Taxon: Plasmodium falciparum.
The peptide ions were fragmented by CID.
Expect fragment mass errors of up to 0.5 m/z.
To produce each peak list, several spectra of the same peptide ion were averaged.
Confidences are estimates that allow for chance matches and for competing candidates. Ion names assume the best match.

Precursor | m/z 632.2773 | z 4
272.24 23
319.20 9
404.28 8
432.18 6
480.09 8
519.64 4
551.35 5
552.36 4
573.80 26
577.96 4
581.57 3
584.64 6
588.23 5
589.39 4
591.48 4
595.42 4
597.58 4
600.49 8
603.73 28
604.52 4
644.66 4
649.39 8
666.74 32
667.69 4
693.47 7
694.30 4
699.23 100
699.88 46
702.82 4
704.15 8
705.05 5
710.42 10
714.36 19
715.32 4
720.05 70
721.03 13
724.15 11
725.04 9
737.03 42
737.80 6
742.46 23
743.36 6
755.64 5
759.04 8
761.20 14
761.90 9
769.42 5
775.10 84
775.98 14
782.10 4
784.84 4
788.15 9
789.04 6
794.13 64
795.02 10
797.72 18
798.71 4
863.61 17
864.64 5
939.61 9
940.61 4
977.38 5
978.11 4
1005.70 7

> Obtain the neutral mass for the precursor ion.
2525.080 Da, i.e. (m/z − 1.00728) × 4.

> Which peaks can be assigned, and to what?
272.24 → y2 +PR
649.39 → y5 +PLS(+79.97)
759.04 → y12^2
699.23 → y16^3
737.03 → y17^3 +I
775.10 → y18^3 +N
794.13 → y19^3 +G
319.20 → b3 +FGN
432.18 → b4 +I
595.42 → b5 +Y
710.42 → b6 +D
939.61 → b15^2
551.35 → y5-H3PO4
666.74 → y16-H3PO4^3
404.28 → a4

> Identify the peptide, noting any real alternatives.
1. FGNIYDYHYEHETHAPLS(+79.97)PR (confidence 98%)